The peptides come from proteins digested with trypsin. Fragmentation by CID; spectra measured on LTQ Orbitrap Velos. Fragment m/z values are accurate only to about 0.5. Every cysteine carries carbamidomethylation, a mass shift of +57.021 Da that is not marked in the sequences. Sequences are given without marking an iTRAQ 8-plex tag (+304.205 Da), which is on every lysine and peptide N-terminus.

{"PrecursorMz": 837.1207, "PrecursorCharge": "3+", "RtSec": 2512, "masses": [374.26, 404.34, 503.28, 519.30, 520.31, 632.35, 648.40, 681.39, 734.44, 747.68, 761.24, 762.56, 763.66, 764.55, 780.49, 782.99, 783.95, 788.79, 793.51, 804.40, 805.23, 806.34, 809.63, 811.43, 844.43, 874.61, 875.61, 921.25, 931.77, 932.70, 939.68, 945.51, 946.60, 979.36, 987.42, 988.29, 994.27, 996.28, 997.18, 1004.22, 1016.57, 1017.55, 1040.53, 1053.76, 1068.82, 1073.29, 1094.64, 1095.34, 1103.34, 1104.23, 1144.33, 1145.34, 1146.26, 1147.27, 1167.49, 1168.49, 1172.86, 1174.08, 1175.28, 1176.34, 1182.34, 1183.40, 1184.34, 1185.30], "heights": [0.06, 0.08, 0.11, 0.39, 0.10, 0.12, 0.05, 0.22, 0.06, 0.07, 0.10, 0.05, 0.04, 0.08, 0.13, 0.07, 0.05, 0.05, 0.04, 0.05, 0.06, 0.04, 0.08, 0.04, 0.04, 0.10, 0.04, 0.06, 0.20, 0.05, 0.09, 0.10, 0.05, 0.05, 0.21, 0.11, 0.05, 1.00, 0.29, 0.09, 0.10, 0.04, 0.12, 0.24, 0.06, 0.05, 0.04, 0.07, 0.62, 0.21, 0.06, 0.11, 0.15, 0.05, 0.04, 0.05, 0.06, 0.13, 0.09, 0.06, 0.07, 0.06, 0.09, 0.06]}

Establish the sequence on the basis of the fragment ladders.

The precursor has m/z 837.1207 and charge 3+, which gives a neutral mass of 2508.340 Da.

y ions read from the C-terminal end; the starting point is water plus a proton (19.018):
y ion 374.26: +355.24 = residues left unassigned
y ion 503.28: +129.02 = E
y ion 632.35: +129.07 = E
y ion 761.24: +128.89 = E
y ion 874.61: +113.37 = L/I
y ion 945.51: +70.90 = A
y ion 1016.57: +71.06 = A
From the final y ion to the full peptide (MH+): 1492.78 = residues left unassigned

b series, read from the N-terminus, beginning at a proton (1.007):
b1 404.34: +403.33 = V with the terminal +304.21
b2 519.30: +114.96 = D
b3 648.40: +129.10 = E
b4 804.40: +156.00 = R

Across the two ladders, b 804.40 to the complement of y 1016.57: 689.38 = residues left unassigned

What the steps support is VDER<689.38>AALEEE<355.24>; they leave the rest open. Any L could be I.

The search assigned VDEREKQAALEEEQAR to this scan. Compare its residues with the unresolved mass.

EK(itraq8)Q accounts for the 689.38 gap (calc. 689.401).
QAR accounts for the 355.24 gap (calc. 355.197).
The peptide's calculated mass is 2508.339 Da.

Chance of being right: 99%
Matched peaks: 374.26 y3, 404.34 b1, 503.28 y4, 519.30 b2, 520.31 b2 13C, 632.35 y5, 648.40 b3, 761.24 y6, 782.99 b8++, 804.40 b4, 874.61 y7, 875.61 y7 13C, 931.77 y13++, 939.68 b11++, 945.51 y8, 946.60 y8 13C, 996.28 y14++, 1004.22 b12++, 1016.57 y9, 1017.55 y9 13C, 1053.76 y15++, 1068.82 b13++